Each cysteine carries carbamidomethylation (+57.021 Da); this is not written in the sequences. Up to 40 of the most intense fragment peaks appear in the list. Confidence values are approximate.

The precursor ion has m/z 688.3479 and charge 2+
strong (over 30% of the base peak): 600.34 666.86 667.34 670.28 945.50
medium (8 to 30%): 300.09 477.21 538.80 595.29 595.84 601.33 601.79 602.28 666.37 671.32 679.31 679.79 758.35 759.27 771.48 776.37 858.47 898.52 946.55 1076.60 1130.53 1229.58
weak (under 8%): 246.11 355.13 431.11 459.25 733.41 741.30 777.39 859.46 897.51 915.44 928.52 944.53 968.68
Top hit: GELMSSK(carb)PQEVK
Posterior probability: 90%
Also possible: nothing close
Elemental formula: C57H98N16O21S
Matched intensity: 55%
Explained peaks:
y2 246.11
b3 300.09
b4 431.11
y9²⁺ 538.80
y10²⁺ 595.29
y5 600.34
y5 isotope 601.33
prec-H2O²⁺ 679.31
b7-H2O 758.35
y6 771.48
b7 776.37
b7 isotope 777.39
y7 858.47
y7 isotope 859.46
y8-NH3 928.52
y8 945.50
y8 isotope 946.55
y9 1076.60
b10 1130.53
b11 1229.58

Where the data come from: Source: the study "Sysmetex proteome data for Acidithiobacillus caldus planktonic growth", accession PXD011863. The sample originates from Acidithiobacillus caldus. For digestion, trypsin was used. Acquired on LTQ Orbitrap Elite. Expect fragment mass errors of up to 0.5 m/z.